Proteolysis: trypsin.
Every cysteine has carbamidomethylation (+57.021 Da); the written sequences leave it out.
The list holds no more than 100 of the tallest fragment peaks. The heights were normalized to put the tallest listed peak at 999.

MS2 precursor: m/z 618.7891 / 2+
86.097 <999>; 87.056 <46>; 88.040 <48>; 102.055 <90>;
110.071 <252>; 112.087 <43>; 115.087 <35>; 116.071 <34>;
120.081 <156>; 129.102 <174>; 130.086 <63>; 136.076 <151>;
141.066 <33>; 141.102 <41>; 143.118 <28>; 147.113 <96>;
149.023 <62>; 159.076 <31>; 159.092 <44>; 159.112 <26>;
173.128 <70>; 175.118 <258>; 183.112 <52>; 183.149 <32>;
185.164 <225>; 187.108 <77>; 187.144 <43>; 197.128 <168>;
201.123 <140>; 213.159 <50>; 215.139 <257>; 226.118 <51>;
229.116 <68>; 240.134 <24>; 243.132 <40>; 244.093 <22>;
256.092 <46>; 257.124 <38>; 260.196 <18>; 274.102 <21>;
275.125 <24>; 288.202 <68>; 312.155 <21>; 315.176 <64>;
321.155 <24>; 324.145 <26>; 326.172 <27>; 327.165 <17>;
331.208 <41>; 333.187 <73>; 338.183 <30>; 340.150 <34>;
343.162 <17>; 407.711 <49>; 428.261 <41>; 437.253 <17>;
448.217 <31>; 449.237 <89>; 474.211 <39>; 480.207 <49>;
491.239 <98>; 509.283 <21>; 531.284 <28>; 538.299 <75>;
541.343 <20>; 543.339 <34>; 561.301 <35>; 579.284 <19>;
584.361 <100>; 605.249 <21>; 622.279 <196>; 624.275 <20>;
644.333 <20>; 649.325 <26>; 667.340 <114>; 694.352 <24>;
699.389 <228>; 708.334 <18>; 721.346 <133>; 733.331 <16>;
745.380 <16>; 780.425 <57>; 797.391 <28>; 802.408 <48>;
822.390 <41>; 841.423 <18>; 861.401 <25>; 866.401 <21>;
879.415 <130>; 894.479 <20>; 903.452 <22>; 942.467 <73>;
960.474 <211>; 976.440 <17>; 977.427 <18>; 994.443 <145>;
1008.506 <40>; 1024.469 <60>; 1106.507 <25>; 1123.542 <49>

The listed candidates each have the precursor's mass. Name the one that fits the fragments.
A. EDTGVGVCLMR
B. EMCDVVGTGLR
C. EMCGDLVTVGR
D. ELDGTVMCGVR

The answer is D, ELDGTVMCGVR. b and y ions with a match: 2 for A, 2 for B, 2 for C and 9 for D.

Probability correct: 0.99
Fragment ions:
- 175.12: y(1)
- 331.21: y(3)
- 491.24: y(4)
- 622.28: y(5)
- 721.35: y(6)
- 822.39: y(7)
- 879.42: y(8)
- 994.44: y(9)
- 243.13: b(2)
- 474.21: y(4)-NH3
- 605.25: y(5)-NH3
- 861.40: y(8)-H2O
- 976.44: y(9)-H2O
- 340.15: b(3)-H2O
- 102.06: a(1)
- 215.14: a(2)
- 256.09: internal-DGT-H2O
- 274.10: internal-DGT
- 86.10: imm(L/I)
- 88.04: imm(D)
- 112.09: imm(R-NH3)
Probably co-isolated: IDNNLETVYR, 2+, precursor 618.81. Ions: b(2) 229.12, y(2) 338.18, b(3) 343.16, y(3) 437.25, y(4) 538.30, y(5) 667.34, y(6) 780.43, y(8) 1008.51, y(9) 1123.54